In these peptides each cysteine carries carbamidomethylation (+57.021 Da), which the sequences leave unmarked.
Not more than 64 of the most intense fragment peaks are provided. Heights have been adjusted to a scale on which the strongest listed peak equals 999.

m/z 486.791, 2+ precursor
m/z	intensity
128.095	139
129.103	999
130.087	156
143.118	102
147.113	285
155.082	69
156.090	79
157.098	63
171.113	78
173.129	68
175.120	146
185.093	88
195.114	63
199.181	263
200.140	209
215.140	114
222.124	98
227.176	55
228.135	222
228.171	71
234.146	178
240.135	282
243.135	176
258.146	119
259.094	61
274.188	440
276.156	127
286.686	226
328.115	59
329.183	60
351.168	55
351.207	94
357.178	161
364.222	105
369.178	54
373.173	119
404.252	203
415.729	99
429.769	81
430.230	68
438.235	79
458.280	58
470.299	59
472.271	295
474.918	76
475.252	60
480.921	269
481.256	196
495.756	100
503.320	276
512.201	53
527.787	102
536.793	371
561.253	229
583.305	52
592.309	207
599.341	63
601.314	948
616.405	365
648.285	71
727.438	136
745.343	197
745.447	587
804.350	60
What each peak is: 129.103 y1-H2O, 745.447 y6, 616.405 y5, 147.113 y1, 503.320 y4, 228.135 b3, 200.140 a3, 404.252 y3, 357.178 b4, 130.087 y1-NH3, 727.438 y6-H2O, 276.156 y2, 258.146 y2-H2O, 364.222 y6-H2O 2+, 429.769 y7 2+, 329.183 a4, 470.299 int(EIVK), 458.280 y8 2+
Putative peptide: GGIEIVKEK
How sure: very high
Could also be: n/a
Elemental formula: C43H77N11O14 | Calculated monoisotopic mass: 971.5651 Da | Intensity explained: 38% | Cleavages seen: 8 of 8 | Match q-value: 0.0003 | Residues whose order the peaks leave open: none

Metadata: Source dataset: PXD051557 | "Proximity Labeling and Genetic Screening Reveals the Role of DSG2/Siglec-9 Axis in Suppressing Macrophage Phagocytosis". Derived from Homo sapiens. Conditions of this sample: strain: A375 melanoma cell line; material: cells; extract: streptavidin enrichment of biotinylated proteins. Protease: trypsin. Mass spectrometer: Q Exactive. Fragmentation method: HCD.